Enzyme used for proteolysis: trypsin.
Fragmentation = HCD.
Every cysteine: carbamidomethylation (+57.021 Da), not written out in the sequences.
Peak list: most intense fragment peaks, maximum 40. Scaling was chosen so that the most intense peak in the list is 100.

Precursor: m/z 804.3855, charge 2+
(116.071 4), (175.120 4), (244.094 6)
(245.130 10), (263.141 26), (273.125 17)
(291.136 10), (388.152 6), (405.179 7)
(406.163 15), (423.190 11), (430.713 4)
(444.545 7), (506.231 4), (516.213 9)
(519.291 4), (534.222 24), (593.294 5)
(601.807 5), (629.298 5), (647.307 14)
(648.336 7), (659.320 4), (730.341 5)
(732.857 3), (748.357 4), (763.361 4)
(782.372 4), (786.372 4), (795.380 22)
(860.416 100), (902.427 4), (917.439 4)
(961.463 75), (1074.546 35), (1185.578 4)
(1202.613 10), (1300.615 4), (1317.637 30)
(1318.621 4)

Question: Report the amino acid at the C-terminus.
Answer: R (arginine).

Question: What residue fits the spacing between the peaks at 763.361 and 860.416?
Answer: That is a gap of 97.055, so it matches proline (P) (residue mass 97.053).

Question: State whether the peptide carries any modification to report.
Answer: Yes - acetylation on the N-terminus.

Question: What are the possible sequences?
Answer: (ac)-TFDQLTPDESKER
Confidence: 99%

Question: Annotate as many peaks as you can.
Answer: {"116.071": "a1", "175.120": "y1", "244.094": "internal DQ", "263.141": "a2", "273.125": "b2-H2O", "291.136": "b2", "388.152": "b3-H2O", "406.163": "b3", "430.713": "y7++", "506.231": "a4", "516.213": "b4-H2O", "519.291": "y4", "534.222": "b4", "593.294": "y10-NH3++", "601.807": "y10++", "629.298": "b5-H2O", "647.307": "b5", "648.336": "y5", "659.320": "y11++", "730.341": "b6-H2O", "732.857": "y12++", "748.357": "b6", "763.361": "y6", "795.380": "prec-H2O++", "860.416": "y7", "961.463": "y8", "1074.546": "y9", "1185.578": "y10-NH3", "1202.613": "y10", "1300.615": "y11-NH3", "1317.637": "y11"}